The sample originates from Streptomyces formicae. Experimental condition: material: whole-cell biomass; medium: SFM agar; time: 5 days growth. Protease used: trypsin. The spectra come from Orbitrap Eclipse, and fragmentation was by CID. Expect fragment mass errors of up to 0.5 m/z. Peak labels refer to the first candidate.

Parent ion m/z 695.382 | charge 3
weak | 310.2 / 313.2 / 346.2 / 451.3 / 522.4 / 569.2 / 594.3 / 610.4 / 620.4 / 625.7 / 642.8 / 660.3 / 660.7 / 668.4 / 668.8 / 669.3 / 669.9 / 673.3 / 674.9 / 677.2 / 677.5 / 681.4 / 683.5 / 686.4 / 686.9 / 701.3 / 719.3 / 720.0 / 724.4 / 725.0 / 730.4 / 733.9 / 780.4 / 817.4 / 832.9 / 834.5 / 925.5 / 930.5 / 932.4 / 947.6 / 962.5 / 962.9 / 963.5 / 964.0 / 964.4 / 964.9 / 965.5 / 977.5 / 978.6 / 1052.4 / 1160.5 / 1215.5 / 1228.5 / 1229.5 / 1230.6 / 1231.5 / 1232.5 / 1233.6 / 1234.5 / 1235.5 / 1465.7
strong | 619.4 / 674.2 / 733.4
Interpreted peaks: 451.3 [y1], 522.4 [y2], 619.4 [y3], 310.2 [y3++], 834.5 [y5], 947.6 [y6], 346.2 [b3++], 569.2 [b7++], 625.7 [b8++], 669.3 [b9++], 1465.7 [b10], 733.4 [b10++], 673.3 [b3-H2O], 674.2 [b3-NH3], 1232.5 [b8-H2O], 660.3 [b9-H2O++], 724.4 [b10-H2O++], 620.4 [y3 iso1], 1233.6 [b8-H2O iso1]
Proposed peptide: (tmtpro)-DRDM(ox)GIELSQPAK(tmtpro)
Confidence: very strong
Close rivals: none in contention
Formula: C76[13C]14H152N20[15N]4O29S | Theoretical neutral mass: 2083.1229 Da | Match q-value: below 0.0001 | Protein match: ATP-dependent Clp protease, ATP-binding subunit ClpC (KY5_4488, A0A291QDC0) | Species: Streptomyces formicae | Neutral mass: 2083.124 Da | Residues whose order the peaks leave open: D1-D3, M4-E7